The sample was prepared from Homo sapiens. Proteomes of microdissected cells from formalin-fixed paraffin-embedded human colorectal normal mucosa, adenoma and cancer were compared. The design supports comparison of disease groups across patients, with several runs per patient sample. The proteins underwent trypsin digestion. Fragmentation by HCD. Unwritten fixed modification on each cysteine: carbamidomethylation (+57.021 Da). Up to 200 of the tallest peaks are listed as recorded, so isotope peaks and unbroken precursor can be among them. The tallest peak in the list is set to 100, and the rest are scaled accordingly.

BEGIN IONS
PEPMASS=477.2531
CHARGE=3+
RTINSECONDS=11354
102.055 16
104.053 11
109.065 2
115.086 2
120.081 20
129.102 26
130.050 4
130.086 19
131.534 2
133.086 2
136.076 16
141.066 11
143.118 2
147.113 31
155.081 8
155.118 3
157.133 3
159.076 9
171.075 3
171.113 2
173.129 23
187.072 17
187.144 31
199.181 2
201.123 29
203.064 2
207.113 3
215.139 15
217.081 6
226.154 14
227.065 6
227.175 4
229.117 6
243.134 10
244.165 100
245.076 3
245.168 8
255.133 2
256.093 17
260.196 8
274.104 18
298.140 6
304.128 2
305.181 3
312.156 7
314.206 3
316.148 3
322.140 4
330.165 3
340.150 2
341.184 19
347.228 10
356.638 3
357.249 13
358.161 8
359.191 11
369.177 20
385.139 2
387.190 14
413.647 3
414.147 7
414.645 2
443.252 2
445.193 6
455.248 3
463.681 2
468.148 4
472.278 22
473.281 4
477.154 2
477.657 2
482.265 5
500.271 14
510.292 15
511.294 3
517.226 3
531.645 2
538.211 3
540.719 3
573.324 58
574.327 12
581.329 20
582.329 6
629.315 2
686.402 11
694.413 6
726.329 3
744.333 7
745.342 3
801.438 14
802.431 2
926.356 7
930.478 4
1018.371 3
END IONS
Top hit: ADSLLEDITDIPK [secure, 99%]
Chemical formula: C62H104N14O24
Bond coverage: 11 of 12
What each peak is: [(147.113, "y1"), (244.165, "y2"), (357.249, "y3"), (472.278, "y4"), (573.324, "y5"), (686.402, "y6"), (801.438, "y7"), (930.478, "y8"), (187.072, "b2"), (274.104, "b3"), (387.190, "b4"), (500.271, "b5"), (629.315, "b6"), (744.333, "b7"), (129.102, "y1-18"), (130.086, "y1-17"), (226.154, "y2-18"), (455.248, "y4-17"), (256.093, "b3-18"), (369.177, "b4-18"), (482.265, "b5-18"), (726.329, "b7-18"), (159.076, "a2"), (359.191, "a4"), (173.129, "int SL-28"), (187.144, "int IT-28"), (199.181, "int LL-28"), (201.123, "int SL"), (203.064, "int DS"), (215.139, "int IT"), (217.081, "int TD"), (227.065, "int ED-18"), (227.175, "int LL"), (229.117, "int DI"), (243.134, "int LE"), (245.076, "int ED"), (298.140, "int DSL-18"), (312.156, "int DIT-18"), (314.206, "int SLL"), (316.148, "int DSL"), (330.165, "int DIT"), (340.150, "int LED-18"), (358.161, "int LED"), (443.252, "int SLLE"), (445.193, "int DITD"), (102.055, "Imm-E"), (245.168, "y2 iso1"), (473.281, "y4 iso1"), (574.327, "y5 iso1"), (745.342, "b7 iso1")]